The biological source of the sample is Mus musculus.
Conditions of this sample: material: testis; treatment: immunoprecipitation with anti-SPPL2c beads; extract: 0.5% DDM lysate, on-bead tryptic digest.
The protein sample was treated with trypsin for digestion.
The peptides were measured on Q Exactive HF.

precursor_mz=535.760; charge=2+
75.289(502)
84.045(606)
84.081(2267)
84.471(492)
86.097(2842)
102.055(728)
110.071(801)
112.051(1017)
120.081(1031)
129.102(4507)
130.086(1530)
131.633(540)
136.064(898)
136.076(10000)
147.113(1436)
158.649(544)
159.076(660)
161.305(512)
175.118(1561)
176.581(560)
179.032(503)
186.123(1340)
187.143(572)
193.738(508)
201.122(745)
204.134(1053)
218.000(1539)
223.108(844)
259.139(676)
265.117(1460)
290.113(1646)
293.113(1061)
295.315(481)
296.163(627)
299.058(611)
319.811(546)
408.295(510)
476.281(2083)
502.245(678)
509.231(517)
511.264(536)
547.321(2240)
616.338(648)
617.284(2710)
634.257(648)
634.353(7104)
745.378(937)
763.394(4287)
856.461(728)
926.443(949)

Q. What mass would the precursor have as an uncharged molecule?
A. Evaluating 2 × (m/z − 1.00728) gives 1069.505 Da.

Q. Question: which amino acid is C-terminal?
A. R (arginine).

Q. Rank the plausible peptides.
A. GSYESASITR 99%

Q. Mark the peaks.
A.
ion	m/z
y1 +R	175.12
y4 +SIT	476.28
y5 +A	547.32
y6 +S	634.35
y7 +E	763.39
y8 +Y	926.44
y2-NH3	259.14
y6-H2O	616.34
y7-H2O	745.38
b3-H2O	290.11
int. SA	159.08
int. SI	201.12
int. YE-CO	265.12
int. YE	293.11
imm(E-H2O)	84.05
imm(L/I)	86.10
imm(E)	102.06
imm(Y)	136.08

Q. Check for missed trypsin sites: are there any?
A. Missed sites: 0.

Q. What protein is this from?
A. Sperm-associated antigen 16 protein (Spag16, Q8K450), residues 271 to 280.

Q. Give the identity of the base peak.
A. mz=136.076; ion=imm(Y); description=the immonium ion of tyrosine

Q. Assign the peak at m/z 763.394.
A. What appears at m/z 763.394 is y7, namely the last 7 residues (ESASITR), charge 1+.